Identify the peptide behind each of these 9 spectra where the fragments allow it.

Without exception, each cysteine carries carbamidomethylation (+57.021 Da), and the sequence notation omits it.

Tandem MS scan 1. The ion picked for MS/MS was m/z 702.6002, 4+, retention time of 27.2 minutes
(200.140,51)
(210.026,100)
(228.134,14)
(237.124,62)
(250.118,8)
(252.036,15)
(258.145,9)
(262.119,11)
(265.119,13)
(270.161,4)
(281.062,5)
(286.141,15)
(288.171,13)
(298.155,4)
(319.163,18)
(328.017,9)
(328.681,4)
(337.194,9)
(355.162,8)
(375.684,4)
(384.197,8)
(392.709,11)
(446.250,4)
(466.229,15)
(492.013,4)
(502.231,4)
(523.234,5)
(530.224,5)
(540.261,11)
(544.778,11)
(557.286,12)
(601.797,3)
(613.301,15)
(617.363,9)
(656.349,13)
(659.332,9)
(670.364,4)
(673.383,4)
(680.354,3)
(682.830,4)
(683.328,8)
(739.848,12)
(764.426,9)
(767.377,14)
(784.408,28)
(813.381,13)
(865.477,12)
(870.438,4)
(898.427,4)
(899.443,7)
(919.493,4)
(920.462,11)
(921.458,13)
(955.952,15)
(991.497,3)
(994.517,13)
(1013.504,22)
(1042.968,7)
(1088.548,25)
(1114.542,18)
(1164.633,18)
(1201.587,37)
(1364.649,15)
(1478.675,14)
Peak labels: y3 +GDK 319.163; y4 +F 466.229; y5 +F 613.301; y9 1013.504; y10 +T 1114.542; y11 +S 1201.587; y12 +Y 1364.649; y12^2+ 682.830; y13 +N 1478.675; y13^2+ 739.848; y14^2+ +F 813.381; y16^2+ +GL 898.427; y17^2+ +N[Deamidated] 955.952; b2 +NI 228.134; b5 +KWN 656.349; b5^2+ 328.681; b6 +Q 784.408; b6^2+ 392.709; b6-17 767.377; b6-17^2+ 384.197; b8-18 994.517; b10-18 1164.633; a2 200.140; internal-FN 262.119; internal-IN[Deamidated]G 286.141; internal-KWNQ 557.286
ID: NIKWNQIN[Deamidated]GLFNYSTGSQKFFGDK (probable, 90%)
Modifications: deamidation on N8
Precursor error: +0.1 ppm
Backbone bonds with an ion: 14 of 23

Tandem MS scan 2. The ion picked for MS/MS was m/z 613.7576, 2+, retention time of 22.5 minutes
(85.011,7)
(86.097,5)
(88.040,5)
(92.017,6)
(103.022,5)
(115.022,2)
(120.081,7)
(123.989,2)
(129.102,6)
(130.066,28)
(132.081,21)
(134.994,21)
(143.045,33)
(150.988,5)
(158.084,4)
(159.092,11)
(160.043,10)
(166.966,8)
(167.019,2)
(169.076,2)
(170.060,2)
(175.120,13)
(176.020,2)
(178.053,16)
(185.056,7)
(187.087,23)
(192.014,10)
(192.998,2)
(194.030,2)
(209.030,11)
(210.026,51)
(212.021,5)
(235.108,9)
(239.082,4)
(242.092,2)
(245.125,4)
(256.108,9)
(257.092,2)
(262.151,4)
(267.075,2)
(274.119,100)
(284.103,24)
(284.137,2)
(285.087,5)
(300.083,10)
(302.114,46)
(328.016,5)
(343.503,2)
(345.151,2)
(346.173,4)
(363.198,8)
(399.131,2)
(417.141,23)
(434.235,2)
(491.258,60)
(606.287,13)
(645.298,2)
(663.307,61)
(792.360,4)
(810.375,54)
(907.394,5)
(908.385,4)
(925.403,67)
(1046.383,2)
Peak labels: y1 +R 175.120; y2 +S 262.151; y3 +T 363.198; y4 +A 434.235; y5 +G 491.258; y6 +D 606.287; y7 +G 663.307; y8 +F 810.375; y9 +D 925.403; b2 +DW 302.114; b3 +D 417.141; y2-17 245.125; y3-17 346.173; y7-18 645.298; y8-18 792.360; y9-18 907.394; b2-18 284.103; b3-18 399.131; a1 88.040; a2 274.119; imm F 120.081; imm W 159.092
ID: DWDFGDGATSR (confident, 99%)
Modifications: none
Precursor error: +0.5 ppm
Backbone bonds with an ion: 9 of 10
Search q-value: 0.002

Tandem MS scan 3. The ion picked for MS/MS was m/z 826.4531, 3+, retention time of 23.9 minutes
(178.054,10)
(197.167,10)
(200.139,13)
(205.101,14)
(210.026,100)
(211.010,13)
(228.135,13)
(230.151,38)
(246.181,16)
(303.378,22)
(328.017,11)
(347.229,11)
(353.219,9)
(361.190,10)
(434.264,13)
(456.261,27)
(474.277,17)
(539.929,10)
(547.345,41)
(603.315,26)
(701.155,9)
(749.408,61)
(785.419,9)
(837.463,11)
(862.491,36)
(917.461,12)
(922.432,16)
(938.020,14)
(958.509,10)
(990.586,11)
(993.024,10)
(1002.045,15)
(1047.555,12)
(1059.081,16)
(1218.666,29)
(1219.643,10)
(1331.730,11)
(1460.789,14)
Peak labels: y2 +VK 246.181; y3 +T 347.229; y4 +S 434.264; y5 +I 547.345; y7 +SD 749.408; y8 +I 862.491; y9 +K 990.586; y11 +NN 1218.666; y12 +L 1331.730; y13 +E 1460.789; y15^2+ +NV 837.463; y18^2+ +ESL 1002.045; b3 +MTK 361.190; b4 +L 474.277; b5 +E 603.315; b8 +SLN 917.461; y18-18^2+ 993.024; b4-18 456.261; b7-18 785.419; a2 205.101; internal-LN-28 200.139; internal-LN 228.135; internal-TK 230.151
ID: MTKLESLNVELNNKISDISTVK picked at isotope +1 (confident, 99%)
Modifications: none
Backbone bonds with an ion: 15 of 21
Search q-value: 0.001

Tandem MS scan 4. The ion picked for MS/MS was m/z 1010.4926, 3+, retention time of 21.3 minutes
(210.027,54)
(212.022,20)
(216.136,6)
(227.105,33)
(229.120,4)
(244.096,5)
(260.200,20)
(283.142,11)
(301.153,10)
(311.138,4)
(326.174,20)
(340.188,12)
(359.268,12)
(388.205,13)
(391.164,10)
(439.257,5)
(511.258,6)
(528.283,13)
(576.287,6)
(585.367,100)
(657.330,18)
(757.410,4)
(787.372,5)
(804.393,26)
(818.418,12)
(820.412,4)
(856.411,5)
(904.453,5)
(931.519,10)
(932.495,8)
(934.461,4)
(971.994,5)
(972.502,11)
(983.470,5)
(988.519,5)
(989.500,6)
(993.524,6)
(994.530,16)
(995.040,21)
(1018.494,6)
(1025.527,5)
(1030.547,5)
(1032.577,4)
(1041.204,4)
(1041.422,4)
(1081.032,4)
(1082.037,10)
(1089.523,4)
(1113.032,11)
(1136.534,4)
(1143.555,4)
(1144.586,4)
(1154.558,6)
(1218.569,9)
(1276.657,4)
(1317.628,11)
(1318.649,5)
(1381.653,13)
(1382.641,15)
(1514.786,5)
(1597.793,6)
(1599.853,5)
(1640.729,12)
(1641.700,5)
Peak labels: y2 +LK 260.200; y3 +V 359.268; y5 +PE 585.367; y7 +GD 757.410; y8 +M[Oxidation] 904.453; y9 +N 1018.494; y10 +A 1089.523; y11 +E 1218.569; y12 +Y 1381.653; y20^2+ 1113.032; b2 +LD 229.120; b5 +GKN 528.283; b6 +E 657.330; b7 +F 804.393; b10 +PEI 1143.555; b20^2+ 1136.534; y10-64 1025.527; y17-18^2+ 934.461; b5-17 511.258; b7-17 787.372; internal-DGK 301.153; internal-PEV 326.174; internal-PEI 340.188; internal-NEF 391.164; internal-PEVL 439.257
ID: LDGKNEFPEISTTSKYEANM[Oxidation]GDPEVLK picked at isotope +1 (confident, 99%)
Modifications: oxidation on M20
Backbone bonds with an ion: 14 of 26
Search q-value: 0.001

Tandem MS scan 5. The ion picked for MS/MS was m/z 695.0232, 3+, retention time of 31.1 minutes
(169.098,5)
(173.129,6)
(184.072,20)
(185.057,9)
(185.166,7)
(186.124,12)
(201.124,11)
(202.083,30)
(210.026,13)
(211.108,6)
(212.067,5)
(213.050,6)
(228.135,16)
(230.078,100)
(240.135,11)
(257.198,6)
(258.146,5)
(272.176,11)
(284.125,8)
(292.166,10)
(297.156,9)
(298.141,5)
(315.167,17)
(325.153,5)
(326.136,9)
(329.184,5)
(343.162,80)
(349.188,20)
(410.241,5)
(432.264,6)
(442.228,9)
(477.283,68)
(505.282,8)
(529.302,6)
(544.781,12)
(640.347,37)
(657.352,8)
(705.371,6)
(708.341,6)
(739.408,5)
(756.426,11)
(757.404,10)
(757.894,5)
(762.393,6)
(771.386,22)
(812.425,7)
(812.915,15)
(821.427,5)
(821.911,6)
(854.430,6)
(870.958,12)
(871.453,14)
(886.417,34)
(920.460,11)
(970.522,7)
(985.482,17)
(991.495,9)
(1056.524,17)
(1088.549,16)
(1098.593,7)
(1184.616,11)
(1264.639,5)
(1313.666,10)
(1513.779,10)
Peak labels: -
ID: no reliable match

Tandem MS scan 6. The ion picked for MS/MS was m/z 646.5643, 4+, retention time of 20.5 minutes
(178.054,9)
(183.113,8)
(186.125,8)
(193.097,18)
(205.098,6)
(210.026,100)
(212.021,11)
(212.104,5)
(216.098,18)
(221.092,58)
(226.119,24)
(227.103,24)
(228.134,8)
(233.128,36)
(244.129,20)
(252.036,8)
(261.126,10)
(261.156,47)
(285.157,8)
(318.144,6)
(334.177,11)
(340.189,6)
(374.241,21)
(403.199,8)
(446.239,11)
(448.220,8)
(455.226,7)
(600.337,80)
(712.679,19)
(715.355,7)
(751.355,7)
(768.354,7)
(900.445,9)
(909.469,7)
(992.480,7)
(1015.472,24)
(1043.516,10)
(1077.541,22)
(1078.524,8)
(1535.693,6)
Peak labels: y2 +NK 261.156; y3 +I 374.241; y5 +PE 600.337; y8 +GQD 900.445; y9 +D 1015.472; b2 +YG 221.092; b3 +L 334.177; b4 +N 448.220; y2-17 244.129; a2 193.097; internal-GK 186.125; internal-NP 212.104; internal-PE 227.103; internal-LN 228.134; internal-PY-28 233.128; internal-PY 261.126; internal-GLN 285.157; internal-PYG 318.144; internal-PEI 340.189; internal-PYGK 446.239
ID: YGLNPYGKLSWCKDGQDPEINK picked at isotope +1 (probable, 90%)
Modifications: only the fixed ones
Backbone bonds with an ion: 8 of 21
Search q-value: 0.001

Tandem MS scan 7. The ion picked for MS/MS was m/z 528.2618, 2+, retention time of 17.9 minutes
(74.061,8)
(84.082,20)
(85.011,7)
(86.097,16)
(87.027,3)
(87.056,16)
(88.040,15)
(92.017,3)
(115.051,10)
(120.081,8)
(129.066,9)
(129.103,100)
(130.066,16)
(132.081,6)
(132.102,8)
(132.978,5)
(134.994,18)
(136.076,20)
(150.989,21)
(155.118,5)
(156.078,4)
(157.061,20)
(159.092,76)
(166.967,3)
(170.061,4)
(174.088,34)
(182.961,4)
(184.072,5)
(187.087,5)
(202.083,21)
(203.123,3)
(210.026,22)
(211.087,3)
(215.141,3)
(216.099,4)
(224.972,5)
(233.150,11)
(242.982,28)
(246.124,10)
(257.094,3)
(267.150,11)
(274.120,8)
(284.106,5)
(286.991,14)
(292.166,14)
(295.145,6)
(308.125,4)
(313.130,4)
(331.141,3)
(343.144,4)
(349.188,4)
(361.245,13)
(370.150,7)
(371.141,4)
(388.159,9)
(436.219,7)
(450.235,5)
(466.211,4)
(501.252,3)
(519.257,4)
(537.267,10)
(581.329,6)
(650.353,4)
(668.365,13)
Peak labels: y1 +L 132.102; y2 +T 233.150; y3 +K 361.245; y5 +GY 581.329; y6 +S 668.365; b2 +NS 202.083; b3 +W 388.159; y2-18 215.141; y6-18 650.353; b2-18 184.072; b3-18 370.150; b3-17 371.141; a1 87.056; a2 174.088; precursor-18^2+ 519.257; internal-SGY 308.125; internal-WSG-18 313.130; internal-WSG 331.141; internal-GYK 349.188; internal-SGYK 436.219; internal-GYKT 450.235; imm T 74.061; imm K-17 84.082; imm L/I 86.097; imm Y 136.076; imm W 159.092
ID: NSWSGYKTL (confident, 99%)
Modifications: none
Precursor error: +0.7 ppm
Backbone bonds with an ion: 6 of 8
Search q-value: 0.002

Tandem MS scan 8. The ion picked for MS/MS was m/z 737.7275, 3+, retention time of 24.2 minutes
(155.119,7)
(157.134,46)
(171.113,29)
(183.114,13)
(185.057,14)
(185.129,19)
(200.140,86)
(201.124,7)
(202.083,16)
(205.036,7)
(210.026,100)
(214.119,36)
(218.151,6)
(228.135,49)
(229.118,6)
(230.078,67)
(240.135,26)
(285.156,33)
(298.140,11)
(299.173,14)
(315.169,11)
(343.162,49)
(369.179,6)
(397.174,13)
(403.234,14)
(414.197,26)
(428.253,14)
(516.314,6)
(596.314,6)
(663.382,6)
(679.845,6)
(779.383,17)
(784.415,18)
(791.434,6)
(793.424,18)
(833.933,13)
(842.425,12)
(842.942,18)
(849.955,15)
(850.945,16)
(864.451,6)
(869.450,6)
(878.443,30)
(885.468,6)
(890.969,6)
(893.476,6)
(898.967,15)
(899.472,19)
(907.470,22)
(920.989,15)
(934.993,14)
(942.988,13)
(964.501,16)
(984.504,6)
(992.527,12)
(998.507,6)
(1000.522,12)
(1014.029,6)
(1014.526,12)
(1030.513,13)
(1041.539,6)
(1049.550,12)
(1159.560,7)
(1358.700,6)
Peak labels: -
ID: unknown

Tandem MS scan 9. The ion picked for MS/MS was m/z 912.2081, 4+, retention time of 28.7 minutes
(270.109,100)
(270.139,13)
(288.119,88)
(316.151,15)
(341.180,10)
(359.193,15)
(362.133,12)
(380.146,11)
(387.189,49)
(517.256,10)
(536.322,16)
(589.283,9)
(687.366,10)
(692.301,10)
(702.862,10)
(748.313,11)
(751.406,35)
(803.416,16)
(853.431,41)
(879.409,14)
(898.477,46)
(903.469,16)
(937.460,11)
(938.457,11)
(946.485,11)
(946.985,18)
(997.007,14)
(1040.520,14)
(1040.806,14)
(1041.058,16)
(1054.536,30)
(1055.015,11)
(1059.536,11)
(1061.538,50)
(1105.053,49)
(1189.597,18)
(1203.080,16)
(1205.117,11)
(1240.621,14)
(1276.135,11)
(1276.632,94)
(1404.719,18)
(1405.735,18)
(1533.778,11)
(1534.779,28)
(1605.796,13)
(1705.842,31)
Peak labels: y4 536.322; y6 +NT 751.406; y7 +F 898.477; y8 +Y 1061.538; y9 +Q 1189.597; y10 +S 1276.632; y11 +K 1404.719; y11^2+ 702.862; y12 +E 1533.778; y14 +TA 1705.842; y14^2+ 853.431; y16^2+ +SV 946.485; y17^2+ +T 997.007; y18^2+ +N[Deamidated] 1054.536; y19^2+ +T 1105.053; y21^2+ +SL 1205.117; y22^2+ +A 1240.621; y23^2+ +A 1276.135; b3 +ASE 288.119; b4 +V 387.189; b8 879.409; y16-18^2+ 937.460; b3-18 270.109; b7-18 748.313; a4 359.193; internal-SEV 316.151; internal-YSE-18 362.133; internal-YSE 380.146; y16^2+ iso1 946.985; y12 iso1 1534.779
ID: ASEVYSEISKAASLTN[Deamidated]TSVTAEKSQYFNTFTLR picked at isotope +1 (probable, 90%)
Modifications: deamidation on N16
Backbone bonds with an ion: 19 of 32

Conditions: Proteins were proteolysed with trypsin. The mass spectrometer used was Q Exactive HF, with HCD as the fragmentation method.